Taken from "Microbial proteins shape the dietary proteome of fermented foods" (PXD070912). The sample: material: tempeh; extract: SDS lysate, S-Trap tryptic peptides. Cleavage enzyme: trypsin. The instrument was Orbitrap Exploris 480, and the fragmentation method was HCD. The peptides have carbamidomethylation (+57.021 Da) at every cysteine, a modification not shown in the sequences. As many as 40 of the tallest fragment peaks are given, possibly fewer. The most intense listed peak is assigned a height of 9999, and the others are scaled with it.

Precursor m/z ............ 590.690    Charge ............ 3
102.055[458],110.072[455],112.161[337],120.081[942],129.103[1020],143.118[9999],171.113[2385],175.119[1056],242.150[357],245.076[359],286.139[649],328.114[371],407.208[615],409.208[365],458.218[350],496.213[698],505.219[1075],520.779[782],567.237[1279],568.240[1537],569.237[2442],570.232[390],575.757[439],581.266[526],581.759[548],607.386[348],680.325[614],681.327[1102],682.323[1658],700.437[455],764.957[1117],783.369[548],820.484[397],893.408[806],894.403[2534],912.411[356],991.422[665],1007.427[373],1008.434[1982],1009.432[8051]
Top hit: LQESVIVEISKKQIR
Probability: 90%
Modified residues: none
Chemical formula: C78H140N22O24
Bond coverage: 4 of 14
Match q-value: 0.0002
Precursor neutral mass: 1769.048 Da
Order not fixed by the main ion series: L1-Q2, S4-V5, I6-I14
Peak labels:
764.957 → y13^2
175.119 → y1
102.055 → immonium E
700.437 → y12^2
242.150 → b2
607.386 → y10^2